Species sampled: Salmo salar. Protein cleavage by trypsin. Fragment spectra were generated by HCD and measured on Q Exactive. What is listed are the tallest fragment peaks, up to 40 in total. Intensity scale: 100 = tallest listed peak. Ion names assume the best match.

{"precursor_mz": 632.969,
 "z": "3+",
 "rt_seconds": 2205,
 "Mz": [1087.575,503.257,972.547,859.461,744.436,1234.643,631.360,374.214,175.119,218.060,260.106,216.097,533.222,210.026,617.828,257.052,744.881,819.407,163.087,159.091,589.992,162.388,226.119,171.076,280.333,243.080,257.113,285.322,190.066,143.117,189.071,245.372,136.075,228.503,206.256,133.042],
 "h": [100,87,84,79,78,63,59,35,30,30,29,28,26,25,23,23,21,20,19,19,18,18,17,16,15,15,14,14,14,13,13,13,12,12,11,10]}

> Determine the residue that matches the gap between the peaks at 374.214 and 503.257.
The residue matching the gap of 129.043 is glutamate (E), residue mass 129.043.

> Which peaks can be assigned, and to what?
133.042 immonium C(cam), 175.119 y1, 189.071 internal-GM, 190.066 internal-C(cam)G-CO, 216.097 internal-NT, 218.060 internal-C(cam)G, 260.106 b2, 374.214 y3, 503.257 y4, 617.828 y10^2, 744.436 y6, 819.407 y14^2, 859.461 y7, 972.547 y8, 1087.575 y9, 1234.643 y10

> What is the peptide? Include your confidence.
VC(cam)GMNTFDIDLKEAQR, high

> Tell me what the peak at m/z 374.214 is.
The ion observed at m/z 374.214 is y3. It represents the last 3 residues (AQR), charge 1+.

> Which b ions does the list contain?
b2.